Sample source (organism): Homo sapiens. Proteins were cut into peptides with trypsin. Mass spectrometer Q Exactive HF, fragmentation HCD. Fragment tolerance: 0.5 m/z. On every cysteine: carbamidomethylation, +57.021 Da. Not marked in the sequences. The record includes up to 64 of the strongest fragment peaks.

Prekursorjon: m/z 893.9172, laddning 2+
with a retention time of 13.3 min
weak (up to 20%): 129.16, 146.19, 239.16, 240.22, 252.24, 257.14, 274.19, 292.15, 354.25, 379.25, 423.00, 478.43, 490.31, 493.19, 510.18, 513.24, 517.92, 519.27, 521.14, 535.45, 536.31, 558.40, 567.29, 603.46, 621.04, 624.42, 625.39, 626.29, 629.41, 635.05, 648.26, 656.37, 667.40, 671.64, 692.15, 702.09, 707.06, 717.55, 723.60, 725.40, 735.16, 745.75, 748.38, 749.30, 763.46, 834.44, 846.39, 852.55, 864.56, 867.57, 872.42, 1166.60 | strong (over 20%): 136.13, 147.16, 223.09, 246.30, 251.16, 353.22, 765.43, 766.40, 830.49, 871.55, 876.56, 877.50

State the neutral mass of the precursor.
Evaluating 2 × (m/z − 1.00728) gives 1785.820 Da.

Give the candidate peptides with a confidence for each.
SYQQNSAHTNHCIVK
Match probability: 99%

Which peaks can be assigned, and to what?
223.09 a2
246.30 y2
251.16 b2
147.16 y1
136.13 imm(Y)
871.55 y7
519.27 y4
129.16 y1-H2O
379.25 b3
656.37 y5
1166.60 y10
872.42 y7 isotope
490.31 b4-NH3

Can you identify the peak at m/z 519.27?
Ion: y4. m/z: 519.27. Corresponds to the last 4 residues (CIVK), charge 1+.

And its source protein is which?
Protein timeless homolog (TIMELESS, Q9UNS1), residues 713 to 727.

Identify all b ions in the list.
b2 and b3.